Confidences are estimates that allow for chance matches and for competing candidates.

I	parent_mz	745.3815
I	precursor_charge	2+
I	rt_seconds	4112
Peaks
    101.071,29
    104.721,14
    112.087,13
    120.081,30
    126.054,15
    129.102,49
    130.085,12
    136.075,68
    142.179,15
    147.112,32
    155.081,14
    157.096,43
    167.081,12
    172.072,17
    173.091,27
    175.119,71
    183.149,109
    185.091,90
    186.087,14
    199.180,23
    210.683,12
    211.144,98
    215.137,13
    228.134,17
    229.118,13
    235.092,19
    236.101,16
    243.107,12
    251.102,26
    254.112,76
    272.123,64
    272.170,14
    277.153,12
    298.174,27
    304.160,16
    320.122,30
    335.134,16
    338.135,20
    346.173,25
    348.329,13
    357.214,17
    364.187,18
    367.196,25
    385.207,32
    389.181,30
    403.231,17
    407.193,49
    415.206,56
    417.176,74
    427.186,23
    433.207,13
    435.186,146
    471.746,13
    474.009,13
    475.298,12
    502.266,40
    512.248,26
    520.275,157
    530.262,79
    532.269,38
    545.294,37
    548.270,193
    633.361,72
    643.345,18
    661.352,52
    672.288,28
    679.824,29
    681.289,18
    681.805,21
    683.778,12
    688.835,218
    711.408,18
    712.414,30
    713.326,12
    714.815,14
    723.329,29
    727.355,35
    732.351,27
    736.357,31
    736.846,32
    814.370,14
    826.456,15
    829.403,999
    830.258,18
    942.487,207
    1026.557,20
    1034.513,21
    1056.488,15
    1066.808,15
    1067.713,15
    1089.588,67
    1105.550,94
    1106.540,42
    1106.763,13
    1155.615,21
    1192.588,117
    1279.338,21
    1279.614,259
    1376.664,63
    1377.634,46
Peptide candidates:
  IPSSYLPAEEVER (prob. 99%)
Mods: none | Backbone bonds with an ion: 11 of 12 | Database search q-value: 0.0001 | Measured neutral mass: 1488.748 Da | Order not fixed by the main ion series: A8-E9
Peak identities: 112.087: R-NH3 immonium, 136.075: Y immonium, 157.096: int PS-CO, 167.081: int PS-H2O, 175.119: y1, 183.149: a2, 185.091: int PS, 211.144: b2, 229.118: int EV, 251.102: int SY, 254.112: int PSS-H2O, 272.123: int PSS, 277.153: int YL, 298.174: b3, 304.160: y2, 320.122: int SSY-H2O, 338.135: int SSY, 346.173: int SYL-H2O, 357.214: a4, 364.187: int SYL, 367.196: b4-H2O, 385.207: b4, 403.231: y3, 415.206: y7(2+), 435.186: int PSSY, 471.746: y8(2+), 520.275: a5, 530.262: b5-H2O, 532.269: y4, 548.270: b5, 633.361: a6, 643.345: b6-H2O, 661.352: b6, 679.824: y12-H2O(2+), 688.835: y12(2+), 732.351: y6, 829.403: y7, 942.487: y8, 1105.550: y9, 1192.588: y10, 1279.614: y11, 1376.664: y12

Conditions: The sample material stems from Marchantia polymorpha. Experimental condition: run type: fraction series; material: thallus with rhizoids; pooled conditions: Tak-1, Tak-2, Mpfer-1, Mpmri-1; extract: strong cation exchange fractionation; fraction: SCX fraction 6. The digestion used trypsin. Fragmentation: HCD; instrument: Q Exactive Plus.